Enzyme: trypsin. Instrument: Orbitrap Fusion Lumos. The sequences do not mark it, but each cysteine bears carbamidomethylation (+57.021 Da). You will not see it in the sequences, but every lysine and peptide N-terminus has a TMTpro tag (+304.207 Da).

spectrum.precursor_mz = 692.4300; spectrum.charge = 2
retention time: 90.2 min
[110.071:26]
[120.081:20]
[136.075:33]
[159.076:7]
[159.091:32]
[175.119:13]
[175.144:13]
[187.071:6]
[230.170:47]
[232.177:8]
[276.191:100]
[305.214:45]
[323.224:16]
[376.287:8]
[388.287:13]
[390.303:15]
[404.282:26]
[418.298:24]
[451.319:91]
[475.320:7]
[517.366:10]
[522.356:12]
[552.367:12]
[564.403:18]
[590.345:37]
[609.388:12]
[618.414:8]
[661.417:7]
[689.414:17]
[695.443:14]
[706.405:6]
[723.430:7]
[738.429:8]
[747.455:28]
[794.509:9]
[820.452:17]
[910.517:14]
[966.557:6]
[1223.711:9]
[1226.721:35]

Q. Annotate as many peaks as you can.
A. {"451.319": "y1", "305.214": "whole tag", "590.345": "b3", "418.298": "b1", "564.403": "y2", "820.452": "b5", "689.414": "b4", "390.303": "a1", "695.443": "y3", "794.509": "y4", "661.417": "a4", "475.320": "b2", "966.557": "y6"}

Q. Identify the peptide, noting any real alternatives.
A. IGDVMLK
Confidence: very high
Next best: -

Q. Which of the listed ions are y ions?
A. y1, y2, y3, y4 and y6.

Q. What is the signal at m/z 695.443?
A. The signal at m/z 695.443 corresponds to y3, namely the last 3 residues (MLK), charge 1+.